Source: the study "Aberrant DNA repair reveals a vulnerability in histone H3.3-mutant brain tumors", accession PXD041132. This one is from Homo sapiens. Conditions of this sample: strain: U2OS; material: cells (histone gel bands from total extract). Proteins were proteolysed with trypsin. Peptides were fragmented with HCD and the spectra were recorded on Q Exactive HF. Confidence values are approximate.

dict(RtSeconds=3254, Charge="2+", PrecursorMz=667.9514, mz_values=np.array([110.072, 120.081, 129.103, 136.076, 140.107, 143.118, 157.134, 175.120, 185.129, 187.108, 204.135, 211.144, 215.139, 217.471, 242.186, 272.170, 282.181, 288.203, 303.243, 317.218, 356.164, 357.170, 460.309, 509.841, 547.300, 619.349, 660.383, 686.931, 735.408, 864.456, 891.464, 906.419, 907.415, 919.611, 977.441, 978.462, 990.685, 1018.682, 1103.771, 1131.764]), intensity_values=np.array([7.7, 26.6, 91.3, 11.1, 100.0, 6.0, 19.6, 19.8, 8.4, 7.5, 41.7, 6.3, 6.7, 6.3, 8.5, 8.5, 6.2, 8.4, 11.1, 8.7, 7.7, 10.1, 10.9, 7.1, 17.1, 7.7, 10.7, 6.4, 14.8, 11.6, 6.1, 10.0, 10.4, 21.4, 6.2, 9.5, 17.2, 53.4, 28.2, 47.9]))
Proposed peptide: AIK[+56.0262]LRPIAVIKG
Assignment confidence: 0.35
Precursor neutral mass: 1333.888 Da
Peak annotations: 157.134 = a2 | 185.129 = b2 | 187.108 = y2-NH3 | 204.135 = y2 | 282.181 = internal PIA | 317.218 = y3 | 460.309 = b8 2+ | 509.841 = b9 2+ | 919.611 = b8 | 990.685 = a9 | 1018.682 = b9 | 1103.771 = a10 | 1131.764 = b10